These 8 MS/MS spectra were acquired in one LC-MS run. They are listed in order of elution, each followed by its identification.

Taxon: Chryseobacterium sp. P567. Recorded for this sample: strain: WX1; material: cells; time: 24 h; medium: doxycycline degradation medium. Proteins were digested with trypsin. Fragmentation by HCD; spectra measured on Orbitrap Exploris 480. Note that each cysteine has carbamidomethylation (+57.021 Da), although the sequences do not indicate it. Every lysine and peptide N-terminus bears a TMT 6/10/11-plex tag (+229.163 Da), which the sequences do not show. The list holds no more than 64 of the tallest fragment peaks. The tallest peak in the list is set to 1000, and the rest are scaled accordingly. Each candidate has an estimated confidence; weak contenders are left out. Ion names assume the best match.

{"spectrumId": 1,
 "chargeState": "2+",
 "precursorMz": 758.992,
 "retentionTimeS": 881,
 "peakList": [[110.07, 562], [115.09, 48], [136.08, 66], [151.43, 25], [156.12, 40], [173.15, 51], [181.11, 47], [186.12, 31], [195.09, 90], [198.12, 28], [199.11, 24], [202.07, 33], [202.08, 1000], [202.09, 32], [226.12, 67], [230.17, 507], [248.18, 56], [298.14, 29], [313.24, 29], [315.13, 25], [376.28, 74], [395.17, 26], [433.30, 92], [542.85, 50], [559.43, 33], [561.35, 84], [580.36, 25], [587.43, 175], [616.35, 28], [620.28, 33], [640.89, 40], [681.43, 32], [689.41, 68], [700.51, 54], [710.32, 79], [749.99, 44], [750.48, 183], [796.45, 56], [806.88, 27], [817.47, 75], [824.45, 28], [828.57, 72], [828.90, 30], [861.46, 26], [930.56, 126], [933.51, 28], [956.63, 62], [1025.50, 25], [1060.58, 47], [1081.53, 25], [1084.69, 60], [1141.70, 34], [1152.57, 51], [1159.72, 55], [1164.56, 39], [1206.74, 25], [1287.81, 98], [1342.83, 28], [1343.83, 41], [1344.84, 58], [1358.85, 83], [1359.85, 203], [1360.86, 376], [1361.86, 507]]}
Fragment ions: y_1 (376.28) | y_2 (433.30) | y_3 (561.35) | y_4 (689.41) | y_5 (817.47) | y_6 (930.56) | b_1 (587.43) | b_2 (700.51) | b_3 (828.57) | b_4 (956.63) | b_5 (1084.69) | b_5++ (542.85) | b_6 (1141.70) | a_1 (559.43) | precursor-H2O++ (749.99) | precursor-NH3++ (750.48) | tag ion (230.17)
Putative peptide: KLQQQGK - high, 99%
Monoisotopic mass: 1515.9705 Da; Bonds covered: 6 of 6; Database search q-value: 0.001; Measured neutral mass: 1515.969 Da

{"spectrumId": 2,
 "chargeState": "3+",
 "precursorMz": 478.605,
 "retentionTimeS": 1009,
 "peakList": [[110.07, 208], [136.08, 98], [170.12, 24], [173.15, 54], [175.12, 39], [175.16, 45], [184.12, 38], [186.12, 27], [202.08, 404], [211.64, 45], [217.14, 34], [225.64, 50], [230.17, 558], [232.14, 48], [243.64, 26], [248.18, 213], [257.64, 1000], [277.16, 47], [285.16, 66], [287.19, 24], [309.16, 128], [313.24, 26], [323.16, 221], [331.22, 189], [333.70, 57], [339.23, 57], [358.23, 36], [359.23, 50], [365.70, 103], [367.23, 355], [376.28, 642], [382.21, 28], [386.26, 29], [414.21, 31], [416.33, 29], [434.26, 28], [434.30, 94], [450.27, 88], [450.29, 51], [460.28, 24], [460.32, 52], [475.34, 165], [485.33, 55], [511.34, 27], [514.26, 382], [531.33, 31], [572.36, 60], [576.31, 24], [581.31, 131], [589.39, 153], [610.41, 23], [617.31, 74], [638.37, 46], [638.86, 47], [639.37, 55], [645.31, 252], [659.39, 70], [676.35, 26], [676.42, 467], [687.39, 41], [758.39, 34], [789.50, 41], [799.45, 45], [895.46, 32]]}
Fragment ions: y_1 (376.28) | y_2 (475.34) | y_3 (589.39) | y_4 (676.42) | y_5 (789.50) | b_1 (367.23) | b_1++ (184.12) | b_2 (514.26) | b_2++ (257.64) | b_3 (645.31) | b_3++ (323.16) | b_4 (758.39) | y_3-NH3 (572.36) | y_4-NH3 (659.39) | b_2-CH4SO (450.27) | b_3-CH4SO (581.31) | b_5-H2O++ (414.21) | b_6-CH4SO (895.46) | a_1 (339.23) | a_3 (617.31) | immonium H (110.07) | tag ion (230.17)
Putative peptide: HM(+15.99)MISNVK - high, 99%
Monoisotopic mass: 1432.7936 Da; Bonds covered: 7 of 7; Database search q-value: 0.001; Measured neutral mass: 1432.793 Da

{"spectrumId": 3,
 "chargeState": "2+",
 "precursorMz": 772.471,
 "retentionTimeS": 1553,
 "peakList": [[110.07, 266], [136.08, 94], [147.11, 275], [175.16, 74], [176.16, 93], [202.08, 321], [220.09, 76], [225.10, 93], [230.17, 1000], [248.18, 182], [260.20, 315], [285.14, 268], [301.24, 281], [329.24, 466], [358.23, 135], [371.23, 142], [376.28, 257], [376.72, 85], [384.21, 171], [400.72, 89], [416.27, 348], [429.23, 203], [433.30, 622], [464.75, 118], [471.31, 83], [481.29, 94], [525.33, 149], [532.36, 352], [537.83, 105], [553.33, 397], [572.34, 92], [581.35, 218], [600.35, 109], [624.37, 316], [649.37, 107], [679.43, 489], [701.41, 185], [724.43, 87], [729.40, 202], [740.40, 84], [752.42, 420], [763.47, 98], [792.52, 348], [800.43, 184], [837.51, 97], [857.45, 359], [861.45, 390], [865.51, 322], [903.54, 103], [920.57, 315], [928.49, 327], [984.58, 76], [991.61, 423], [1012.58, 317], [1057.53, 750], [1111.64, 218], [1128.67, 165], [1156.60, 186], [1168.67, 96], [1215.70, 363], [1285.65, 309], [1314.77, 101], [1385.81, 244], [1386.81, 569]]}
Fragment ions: y_1 (376.28) | y_2 (433.30) | y_3 (532.36) | y_4 (679.43) | y_5 (792.52) | y_6 (920.57) | y_7 (991.61) | y_8 (1128.67) | y_9 (1215.70) | b_1 (329.24) | b_2 (416.27) | b_3 (553.33) | b_4 (624.37) | b_5 (752.42) | b_5++ (376.72) | b_6 (865.51) | b_7 (1012.58) | b_8 (1111.64) | b_9 (1168.67) | y_6-NH3 (903.54) | a_1 (301.24) | a_3 (525.33) | a_5 (724.43) | a_6 (837.51) | a_7 (984.58) | precursor-H2O++ (763.47) | SH internal (225.10) | immonium H (110.07) | tag ion (230.17)
Putative peptide: VSHAQLFVGK - high, 99%
Monoisotopic mass: 1542.9288 Da; Bonds covered: 9 of 9; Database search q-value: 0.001; Measured neutral mass: 1542.927 Da

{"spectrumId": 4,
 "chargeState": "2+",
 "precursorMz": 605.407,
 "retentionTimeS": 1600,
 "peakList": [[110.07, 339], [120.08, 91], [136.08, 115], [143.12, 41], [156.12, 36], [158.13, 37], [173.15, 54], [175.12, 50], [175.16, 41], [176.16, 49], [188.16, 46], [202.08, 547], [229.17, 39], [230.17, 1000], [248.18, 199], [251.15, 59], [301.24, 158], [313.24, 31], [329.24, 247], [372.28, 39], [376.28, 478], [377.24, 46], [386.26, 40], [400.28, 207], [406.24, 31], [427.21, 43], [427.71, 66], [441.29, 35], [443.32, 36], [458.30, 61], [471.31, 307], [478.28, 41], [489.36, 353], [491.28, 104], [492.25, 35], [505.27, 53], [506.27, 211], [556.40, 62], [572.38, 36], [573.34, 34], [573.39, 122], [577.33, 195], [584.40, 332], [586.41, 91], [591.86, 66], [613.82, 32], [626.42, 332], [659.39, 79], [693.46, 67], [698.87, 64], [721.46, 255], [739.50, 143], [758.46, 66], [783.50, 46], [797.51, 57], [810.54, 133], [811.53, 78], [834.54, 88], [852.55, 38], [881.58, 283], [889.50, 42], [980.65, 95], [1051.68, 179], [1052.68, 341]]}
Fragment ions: y_1 (376.28) | y_2 (489.36) | y_3 (626.42) | y_4 (739.50) | y_5 (810.54) | y_6 (881.58) | y_6++ (441.29) | b_1 (329.24) | b_2 (400.28) | b_3 (471.31) | b_4 (584.40) | b_5 (721.46) | b_6 (834.54) | a_1 (301.24) | a_2 (372.28) | a_3 (443.32) | a_4 (556.40) | a_5 (693.46) | LH internal (251.15) | immonium H (110.07) | tag ion (230.17)
Putative peptide: VAALHLK - high, 98%
Monoisotopic mass: 1208.8011 Da; Bonds covered: 6 of 6; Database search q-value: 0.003; Measured neutral mass: 1208.799 Da

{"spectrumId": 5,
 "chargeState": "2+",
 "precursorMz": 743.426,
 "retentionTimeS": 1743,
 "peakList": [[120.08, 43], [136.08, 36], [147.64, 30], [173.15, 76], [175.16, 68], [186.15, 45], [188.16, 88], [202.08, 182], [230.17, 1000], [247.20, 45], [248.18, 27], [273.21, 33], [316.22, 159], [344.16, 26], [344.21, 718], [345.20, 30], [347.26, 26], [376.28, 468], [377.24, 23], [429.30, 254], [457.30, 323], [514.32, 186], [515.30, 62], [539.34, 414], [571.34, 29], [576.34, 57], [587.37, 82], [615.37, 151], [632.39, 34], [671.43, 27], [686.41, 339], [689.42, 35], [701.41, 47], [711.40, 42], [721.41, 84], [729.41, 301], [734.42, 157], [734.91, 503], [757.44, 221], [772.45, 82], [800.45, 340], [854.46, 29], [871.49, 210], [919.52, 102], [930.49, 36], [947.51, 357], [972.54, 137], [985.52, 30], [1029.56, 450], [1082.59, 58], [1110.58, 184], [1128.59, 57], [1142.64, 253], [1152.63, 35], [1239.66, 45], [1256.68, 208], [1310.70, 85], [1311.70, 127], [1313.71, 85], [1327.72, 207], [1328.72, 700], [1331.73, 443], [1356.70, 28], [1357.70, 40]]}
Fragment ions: y_1 (376.28) | y_2 (539.34) | y_3 (686.41) | y_4 (757.44) | y_5 (871.49) | y_6 (972.54) | y_7 (1029.56) | y_8 (1142.64) | b_1 (344.21) | b_2 (457.30) | b_3 (514.32) | b_4 (615.37) | b_5 (729.41) | b_6 (800.45) | b_7 (947.51) | b_8 (1110.58) | y_5-NH3 (854.46) | b_5-H2O (711.40) | b_7-NH3 (930.49) | a_1 (316.22) | a_2 (429.30) | a_4 (587.37) | a_5 (701.41) | a_6 (772.45) | a_7 (919.52) | a_8 (1082.59) | precursor-H2O++ (734.42) | precursor-NH3++ (734.91) | GTNA internal (344.16) | immonium F (120.08) | immonium Y (136.08) | tag ion (230.17)
Putative peptide: NLGTNAFYK - high, 99%
Monoisotopic mass: 1484.8393 Da; Bonds covered: 8 of 8; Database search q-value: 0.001; Measured neutral mass: 1484.837 Da

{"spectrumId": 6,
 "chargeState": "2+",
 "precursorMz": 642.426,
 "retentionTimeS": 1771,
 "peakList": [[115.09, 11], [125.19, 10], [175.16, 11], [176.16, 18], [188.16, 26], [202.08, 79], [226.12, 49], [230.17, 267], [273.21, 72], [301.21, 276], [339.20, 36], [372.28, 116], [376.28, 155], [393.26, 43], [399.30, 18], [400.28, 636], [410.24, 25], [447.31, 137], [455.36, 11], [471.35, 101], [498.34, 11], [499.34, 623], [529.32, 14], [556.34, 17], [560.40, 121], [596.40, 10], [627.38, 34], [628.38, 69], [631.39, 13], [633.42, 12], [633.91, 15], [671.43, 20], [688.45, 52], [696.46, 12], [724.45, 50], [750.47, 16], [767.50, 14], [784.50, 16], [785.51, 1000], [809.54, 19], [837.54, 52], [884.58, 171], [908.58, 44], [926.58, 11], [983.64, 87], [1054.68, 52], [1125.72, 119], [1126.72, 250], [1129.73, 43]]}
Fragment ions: y_1 (376.28) | y_2 (447.31) | y_3 (560.40) | y_4 (688.45) | y_5 (785.51) | y_5++ (393.26) | y_6 (884.58) | y_7 (983.64) | b_1 (301.21) | b_2 (400.28) | b_3 (499.34) | b_4 (596.40) | b_5 (724.45) | b_6 (837.54) | b_7 (908.58) | y_4-NH3 (671.43) | a_1 (273.21) | a_2 (372.28) | a_3 (471.35) | a_5 (696.46) | a_6 (809.54) | precursor-H2O++ (633.42) | precursor-NH3++ (633.91) | PQ internal (226.12) | PQL internal (339.20) | PQLA internal (410.24) | tag ion (230.17)
Putative peptide: AVVPQLAK - high, 99%
Monoisotopic mass: 1282.8379 Da; Bonds covered: 7 of 7; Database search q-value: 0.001; Measured neutral mass: 1282.837 Da

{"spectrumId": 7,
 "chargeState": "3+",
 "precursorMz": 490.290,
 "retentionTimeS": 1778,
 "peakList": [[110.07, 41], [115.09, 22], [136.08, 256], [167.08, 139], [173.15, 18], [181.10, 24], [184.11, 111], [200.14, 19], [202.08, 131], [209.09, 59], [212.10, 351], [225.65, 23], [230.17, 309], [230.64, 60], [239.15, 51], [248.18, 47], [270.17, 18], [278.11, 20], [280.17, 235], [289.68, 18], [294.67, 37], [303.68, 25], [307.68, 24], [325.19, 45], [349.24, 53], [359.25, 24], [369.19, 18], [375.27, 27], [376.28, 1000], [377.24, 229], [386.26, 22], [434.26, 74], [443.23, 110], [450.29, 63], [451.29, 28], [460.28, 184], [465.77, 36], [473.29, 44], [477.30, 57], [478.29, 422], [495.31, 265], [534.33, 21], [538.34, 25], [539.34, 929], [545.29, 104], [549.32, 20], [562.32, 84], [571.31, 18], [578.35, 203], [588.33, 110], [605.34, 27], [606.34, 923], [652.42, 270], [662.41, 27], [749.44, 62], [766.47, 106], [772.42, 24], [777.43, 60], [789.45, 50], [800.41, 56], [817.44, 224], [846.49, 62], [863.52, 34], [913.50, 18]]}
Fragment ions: y_1 (376.28) | y_2 (539.34) | y_2++ (270.17) | y_3 (652.42) | y_4 (766.47) | y_5 (863.52) | b_1 (377.24) | b_2 (478.29) | b_3 (606.34) | b_5 (817.44) | y_1-NH3 (359.25) | y_4-NH3 (749.44) | y_5-NH3 (846.49) | b_2-H2O (460.28) | b_3-H2O (588.33) | b_5-NH3 (800.41) | b_6-NH3 (913.50) | a_1 (349.24) | a_2 (450.29) | a_3 (578.35) | a_5 (789.45) | PN-CO internal (184.11) | PN internal (212.10) | PNL internal (325.19) | immonium Y (136.08) | tag ion (230.17)
Putative peptide: FTQPNLYK - high, 99%
Monoisotopic mass: 1467.8491 Da; Bonds covered: 7 of 7; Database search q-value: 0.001; Measured neutral mass: 1467.848 Da

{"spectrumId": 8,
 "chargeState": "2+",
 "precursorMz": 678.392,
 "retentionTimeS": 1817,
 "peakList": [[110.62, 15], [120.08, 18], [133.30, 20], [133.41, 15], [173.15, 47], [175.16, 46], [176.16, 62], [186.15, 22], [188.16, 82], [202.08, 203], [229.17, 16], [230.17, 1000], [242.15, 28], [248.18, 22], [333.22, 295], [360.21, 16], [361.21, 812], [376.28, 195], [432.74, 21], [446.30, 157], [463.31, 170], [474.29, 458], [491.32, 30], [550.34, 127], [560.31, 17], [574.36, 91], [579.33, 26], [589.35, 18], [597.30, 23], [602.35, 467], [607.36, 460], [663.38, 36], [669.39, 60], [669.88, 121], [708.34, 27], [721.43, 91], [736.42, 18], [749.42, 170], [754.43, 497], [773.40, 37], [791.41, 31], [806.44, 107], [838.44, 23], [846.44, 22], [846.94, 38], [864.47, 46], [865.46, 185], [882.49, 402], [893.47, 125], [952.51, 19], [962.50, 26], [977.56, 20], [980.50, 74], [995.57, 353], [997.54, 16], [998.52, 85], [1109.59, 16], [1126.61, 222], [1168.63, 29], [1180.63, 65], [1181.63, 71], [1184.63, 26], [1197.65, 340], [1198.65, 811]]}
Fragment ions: y_1 (376.28) | y_2 (463.31) | y_3 (550.34) | y_4 (607.36) | y_5 (754.43) | y_6 (882.49) | y_7 (995.57) | b_1 (361.21) | b_2 (474.29) | b_3 (602.35) | b_4 (749.42) | b_5 (806.44) | b_6 (893.47) | b_7 (980.50) | y_4-H2O (589.35) | y_5-H2O (736.42) | y_6-H2O (864.47) | y_6-NH3 (865.46) | y_6-H2O++ (432.74) | y_7-H2O (977.56) | b_7-H2O (962.50) | a_1 (333.22) | a_2 (446.30) | a_3 (574.36) | a_4 (721.43) | a_7 (952.51) | precursor-H2O++ (669.39) | precursor-NH3++ (669.88) | IQ internal (242.15) | immonium F (120.08) | tag ion (230.17)
Putative peptide: MIQFGSSK - high, 99%
Monoisotopic mass: 1354.7685 Da; Bonds covered: 7 of 7; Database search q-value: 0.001; Measured neutral mass: 1354.769 Da